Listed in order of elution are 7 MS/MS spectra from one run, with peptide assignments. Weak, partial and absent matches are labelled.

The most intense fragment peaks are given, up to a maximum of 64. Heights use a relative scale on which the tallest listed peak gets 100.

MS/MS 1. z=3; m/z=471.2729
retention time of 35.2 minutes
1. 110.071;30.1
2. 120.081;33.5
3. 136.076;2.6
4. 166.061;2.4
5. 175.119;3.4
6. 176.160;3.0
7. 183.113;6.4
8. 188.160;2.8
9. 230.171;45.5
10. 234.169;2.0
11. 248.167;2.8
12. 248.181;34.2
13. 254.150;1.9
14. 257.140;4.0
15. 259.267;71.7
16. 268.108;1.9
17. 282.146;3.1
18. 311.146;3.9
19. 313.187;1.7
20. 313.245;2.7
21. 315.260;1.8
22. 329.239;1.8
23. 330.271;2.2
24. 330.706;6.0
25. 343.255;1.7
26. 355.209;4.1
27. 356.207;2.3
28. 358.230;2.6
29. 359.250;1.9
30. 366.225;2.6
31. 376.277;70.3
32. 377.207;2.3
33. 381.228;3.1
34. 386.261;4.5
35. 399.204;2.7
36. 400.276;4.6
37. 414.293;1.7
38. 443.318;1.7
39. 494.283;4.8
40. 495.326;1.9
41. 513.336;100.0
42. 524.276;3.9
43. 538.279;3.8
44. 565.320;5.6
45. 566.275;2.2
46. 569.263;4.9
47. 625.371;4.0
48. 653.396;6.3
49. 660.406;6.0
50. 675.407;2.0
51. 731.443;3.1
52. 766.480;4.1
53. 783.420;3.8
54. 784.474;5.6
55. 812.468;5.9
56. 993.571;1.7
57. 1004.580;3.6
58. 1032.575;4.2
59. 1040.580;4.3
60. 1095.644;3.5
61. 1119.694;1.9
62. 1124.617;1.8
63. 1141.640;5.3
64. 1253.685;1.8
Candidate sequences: no confident match

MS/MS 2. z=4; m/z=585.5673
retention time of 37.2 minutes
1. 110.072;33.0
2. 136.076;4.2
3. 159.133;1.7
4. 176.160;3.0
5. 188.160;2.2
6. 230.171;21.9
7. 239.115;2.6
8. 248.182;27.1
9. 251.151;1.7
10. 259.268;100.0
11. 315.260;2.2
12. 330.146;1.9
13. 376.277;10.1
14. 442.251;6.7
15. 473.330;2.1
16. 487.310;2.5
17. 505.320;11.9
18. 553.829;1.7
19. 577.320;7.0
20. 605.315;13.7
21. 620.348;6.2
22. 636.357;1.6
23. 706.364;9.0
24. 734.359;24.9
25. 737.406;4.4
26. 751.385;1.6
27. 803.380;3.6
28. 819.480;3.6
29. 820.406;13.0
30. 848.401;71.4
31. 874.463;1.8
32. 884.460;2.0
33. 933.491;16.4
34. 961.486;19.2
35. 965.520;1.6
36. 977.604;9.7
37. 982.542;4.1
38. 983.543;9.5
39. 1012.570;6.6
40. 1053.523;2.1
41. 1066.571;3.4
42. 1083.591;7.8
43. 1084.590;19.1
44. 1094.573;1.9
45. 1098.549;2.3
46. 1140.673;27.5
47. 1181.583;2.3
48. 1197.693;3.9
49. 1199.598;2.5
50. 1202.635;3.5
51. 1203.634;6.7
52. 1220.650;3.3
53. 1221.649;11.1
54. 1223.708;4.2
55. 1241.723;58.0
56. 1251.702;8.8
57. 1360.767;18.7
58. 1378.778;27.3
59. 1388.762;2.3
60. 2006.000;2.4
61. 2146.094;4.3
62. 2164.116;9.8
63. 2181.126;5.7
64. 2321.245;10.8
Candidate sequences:
1. [TMT6plex]-Q[Ammonia-loss]TYENIHTYK[TMT6plex]DEK[TMT6plex] | 0.65
2. [TMT6plex]-QTYEN[Ammonia-loss]IHTYK[TMT6plex]DEK[TMT6plex] | 0.05
The fragments leave the site open.
Matched peaks for the leading candidate:
- immonium H, 110.072
- immonium Y, 136.076
- intact tag, 230.171
- int(HT), 239.115
- int(IH), 251.151
- y1, 376.277
- b2, 442.251
- y2-H2O, 487.310
- y2, 505.320
- a3, 577.320
- b3, 605.315
- y3, 620.348
- int(YK[TMT6plex]D), 636.357
- a4, 706.364
- b4, 734.359
- int(TYK[TMT6plex]D), 737.406
- a5, 820.406
- b5, 848.401
- a6, 933.491
- b6, 961.486
- y4, 977.604
- b7, 1098.549
- y5, 1140.673
- b8-H2O, 1181.583
- b8, 1199.598
- y6-H2O, 1223.708
- y6, 1241.723
- y7-H2O, 1360.767
- y7, 1378.778

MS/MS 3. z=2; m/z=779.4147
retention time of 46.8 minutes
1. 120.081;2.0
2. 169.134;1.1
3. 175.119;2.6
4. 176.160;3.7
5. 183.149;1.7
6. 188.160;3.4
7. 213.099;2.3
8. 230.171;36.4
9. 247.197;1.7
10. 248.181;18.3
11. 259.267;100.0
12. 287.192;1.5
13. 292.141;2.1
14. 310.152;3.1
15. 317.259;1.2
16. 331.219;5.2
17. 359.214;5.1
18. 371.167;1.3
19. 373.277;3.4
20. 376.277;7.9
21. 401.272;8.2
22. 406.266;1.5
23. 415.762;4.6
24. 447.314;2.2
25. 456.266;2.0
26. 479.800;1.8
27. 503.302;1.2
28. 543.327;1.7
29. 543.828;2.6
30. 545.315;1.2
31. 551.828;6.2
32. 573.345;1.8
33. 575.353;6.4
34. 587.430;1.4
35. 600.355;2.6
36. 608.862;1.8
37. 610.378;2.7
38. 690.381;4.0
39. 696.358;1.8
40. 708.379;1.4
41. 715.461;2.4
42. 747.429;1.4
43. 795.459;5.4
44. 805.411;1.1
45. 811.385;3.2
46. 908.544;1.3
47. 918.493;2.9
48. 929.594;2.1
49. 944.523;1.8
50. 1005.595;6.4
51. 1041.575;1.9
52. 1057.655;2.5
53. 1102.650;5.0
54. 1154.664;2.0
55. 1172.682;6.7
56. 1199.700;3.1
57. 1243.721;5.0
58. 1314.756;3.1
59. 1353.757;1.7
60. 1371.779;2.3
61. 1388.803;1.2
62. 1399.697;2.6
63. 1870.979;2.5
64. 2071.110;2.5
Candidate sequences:
1. [TMT6plex]-GFFDDQNQK[TMT6plex] as its M+1 isotope | 0.30
Matched peaks:
- immonium F, 120.081
- intact tag, 230.171
- b1, 287.192
- y1, 376.277
- a2, 406.266
- b4, 696.358
- b5, 811.385

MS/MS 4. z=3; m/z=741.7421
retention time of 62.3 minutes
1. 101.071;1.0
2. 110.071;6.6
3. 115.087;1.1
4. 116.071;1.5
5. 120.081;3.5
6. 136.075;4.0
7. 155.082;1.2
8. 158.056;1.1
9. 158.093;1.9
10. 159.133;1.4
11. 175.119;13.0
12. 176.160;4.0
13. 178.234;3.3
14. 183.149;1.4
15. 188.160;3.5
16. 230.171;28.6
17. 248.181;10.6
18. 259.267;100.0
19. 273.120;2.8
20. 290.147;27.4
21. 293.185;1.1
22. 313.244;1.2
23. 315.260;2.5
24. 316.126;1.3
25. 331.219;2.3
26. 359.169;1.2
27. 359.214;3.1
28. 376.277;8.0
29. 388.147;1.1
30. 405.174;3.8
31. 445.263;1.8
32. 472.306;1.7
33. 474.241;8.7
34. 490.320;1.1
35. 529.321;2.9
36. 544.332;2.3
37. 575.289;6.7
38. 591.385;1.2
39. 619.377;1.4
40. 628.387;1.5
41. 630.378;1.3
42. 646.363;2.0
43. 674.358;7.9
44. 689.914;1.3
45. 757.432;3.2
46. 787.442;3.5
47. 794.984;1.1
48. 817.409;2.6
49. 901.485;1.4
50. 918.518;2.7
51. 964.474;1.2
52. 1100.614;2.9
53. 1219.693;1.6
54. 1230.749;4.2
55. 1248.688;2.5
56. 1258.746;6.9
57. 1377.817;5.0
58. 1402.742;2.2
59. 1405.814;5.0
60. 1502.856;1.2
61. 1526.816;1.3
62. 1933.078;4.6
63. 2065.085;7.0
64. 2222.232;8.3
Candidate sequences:
1. [TMT6plex]-EDTVIGGK[TMT6plex]FPITTN[Deamidated]DR as its M+1 isotope | 0.90
Matched peaks:
- immonium F, 120.081
- y1-NH3, 158.093
- y1, 175.119
- intact tag, 230.171
- y2-NH3, 273.120
- y2, 290.147
- a1, 331.219
- b1, 359.214
- y3-NH3, 388.147
- y3, 405.174
- int(GGK[TMT6plex]), 472.306
- b2, 474.241
- b3, 575.289
- int(GGK[TMT6plex]F), 619.377
- a4, 646.363
- b4, 674.358
- b5, 787.442
- y7, 817.409
- b7, 901.485
- y8, 964.474
- a8, 1230.749
- b8, 1258.746
- a9, 1377.817
- b9, 1405.814
- b10, 1502.856
- b14, 1933.078

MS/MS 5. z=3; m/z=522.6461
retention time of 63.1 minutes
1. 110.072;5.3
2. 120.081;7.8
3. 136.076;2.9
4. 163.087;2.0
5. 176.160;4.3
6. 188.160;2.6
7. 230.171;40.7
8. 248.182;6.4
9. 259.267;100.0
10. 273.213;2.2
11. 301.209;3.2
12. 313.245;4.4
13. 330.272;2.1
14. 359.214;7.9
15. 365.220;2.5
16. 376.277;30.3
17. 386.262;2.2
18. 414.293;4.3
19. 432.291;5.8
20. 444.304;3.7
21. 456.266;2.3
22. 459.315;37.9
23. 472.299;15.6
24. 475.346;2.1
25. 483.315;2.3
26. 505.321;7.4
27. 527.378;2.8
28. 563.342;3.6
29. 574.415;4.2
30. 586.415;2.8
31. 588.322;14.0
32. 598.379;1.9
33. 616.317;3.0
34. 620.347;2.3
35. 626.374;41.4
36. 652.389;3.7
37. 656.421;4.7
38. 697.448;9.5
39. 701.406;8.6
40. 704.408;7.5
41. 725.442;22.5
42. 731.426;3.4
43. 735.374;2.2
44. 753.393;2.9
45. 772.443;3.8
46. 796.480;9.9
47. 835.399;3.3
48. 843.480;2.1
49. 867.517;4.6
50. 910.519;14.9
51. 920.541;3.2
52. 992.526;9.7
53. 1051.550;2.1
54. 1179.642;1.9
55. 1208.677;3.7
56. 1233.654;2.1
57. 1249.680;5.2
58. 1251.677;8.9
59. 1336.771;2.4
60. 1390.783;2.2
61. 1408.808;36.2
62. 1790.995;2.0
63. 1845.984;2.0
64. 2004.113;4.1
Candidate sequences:
1. [TMT6plex]-ALIEAGADVVK[TMT6plex] and a sodium ion in place of a proton (+21.982 Da), position not fixed by the fragments | 0.40
Matched peaks:
- intact tag, 230.171
- a1, 273.213
- b1, 301.209
- y1, 376.277
- b2, 414.293
- y2, 475.346
- b3, 527.378
- y3, 574.415
- b4, 656.421
- y7, 910.519
- b8, 992.526

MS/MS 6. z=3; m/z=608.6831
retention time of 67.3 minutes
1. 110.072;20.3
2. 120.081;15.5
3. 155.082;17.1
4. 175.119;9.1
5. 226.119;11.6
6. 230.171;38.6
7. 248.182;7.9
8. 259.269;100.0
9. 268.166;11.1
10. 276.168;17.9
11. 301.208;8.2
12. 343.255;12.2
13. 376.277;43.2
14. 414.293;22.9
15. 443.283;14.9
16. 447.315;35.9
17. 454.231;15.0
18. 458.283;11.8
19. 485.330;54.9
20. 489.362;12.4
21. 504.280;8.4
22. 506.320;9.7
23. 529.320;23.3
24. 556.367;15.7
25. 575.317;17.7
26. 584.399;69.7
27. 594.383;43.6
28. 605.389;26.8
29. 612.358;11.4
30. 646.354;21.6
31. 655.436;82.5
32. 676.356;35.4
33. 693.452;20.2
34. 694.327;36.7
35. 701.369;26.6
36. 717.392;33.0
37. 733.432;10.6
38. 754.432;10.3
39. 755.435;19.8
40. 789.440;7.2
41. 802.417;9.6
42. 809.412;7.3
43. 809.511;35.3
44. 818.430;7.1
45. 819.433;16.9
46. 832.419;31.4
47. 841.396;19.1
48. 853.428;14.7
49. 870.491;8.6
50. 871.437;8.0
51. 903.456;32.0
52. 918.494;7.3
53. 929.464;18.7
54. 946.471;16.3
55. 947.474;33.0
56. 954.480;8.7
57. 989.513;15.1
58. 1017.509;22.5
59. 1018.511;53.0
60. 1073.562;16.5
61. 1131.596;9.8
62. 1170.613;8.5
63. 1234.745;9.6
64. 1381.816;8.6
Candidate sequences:
1. [TMT6plex]-LDQDTSGAIVFAK[TMT6plex] as its M+1 isotope | 0.99
Matched peaks:
- immonium F, 120.081
- intact tag, 230.171
- b1, 343.255
- y1, 376.277
- y2, 447.315
- b2, 458.283
- y3, 594.383
- y4, 693.452
- b4, 701.369
- b5, 802.417
- b6-H2O, 871.437
- b7, 946.471
- b7 isotope, 947.474
- a8, 989.513
- b8, 1017.509
- b8 isotope, 1018.511

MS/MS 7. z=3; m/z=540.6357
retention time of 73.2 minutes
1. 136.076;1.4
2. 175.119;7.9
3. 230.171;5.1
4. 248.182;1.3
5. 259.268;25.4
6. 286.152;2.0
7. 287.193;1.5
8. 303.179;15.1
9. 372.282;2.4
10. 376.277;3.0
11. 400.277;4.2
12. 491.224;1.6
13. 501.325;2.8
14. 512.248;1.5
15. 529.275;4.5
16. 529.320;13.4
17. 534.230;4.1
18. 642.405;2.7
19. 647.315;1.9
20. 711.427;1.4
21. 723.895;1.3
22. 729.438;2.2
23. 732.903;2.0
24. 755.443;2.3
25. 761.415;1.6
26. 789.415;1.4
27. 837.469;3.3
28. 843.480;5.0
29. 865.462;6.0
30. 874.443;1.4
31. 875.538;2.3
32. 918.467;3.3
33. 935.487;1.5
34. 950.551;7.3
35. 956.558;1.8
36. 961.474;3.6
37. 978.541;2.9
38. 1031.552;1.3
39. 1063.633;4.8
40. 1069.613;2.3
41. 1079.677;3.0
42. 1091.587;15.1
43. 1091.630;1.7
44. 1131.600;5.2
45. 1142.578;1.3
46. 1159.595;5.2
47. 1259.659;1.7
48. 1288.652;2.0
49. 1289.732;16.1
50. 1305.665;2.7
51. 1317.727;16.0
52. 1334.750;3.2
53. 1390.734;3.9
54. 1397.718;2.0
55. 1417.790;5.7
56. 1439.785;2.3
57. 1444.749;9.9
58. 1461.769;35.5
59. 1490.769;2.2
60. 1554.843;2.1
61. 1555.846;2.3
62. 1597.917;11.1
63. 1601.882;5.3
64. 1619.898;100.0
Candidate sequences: not identified

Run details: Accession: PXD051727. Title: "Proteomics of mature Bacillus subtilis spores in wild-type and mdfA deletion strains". The sample material stems from Bacillus subtilis PY79. The protease here was trypsin. Instrument of acquisition: Orbitrap Fusion.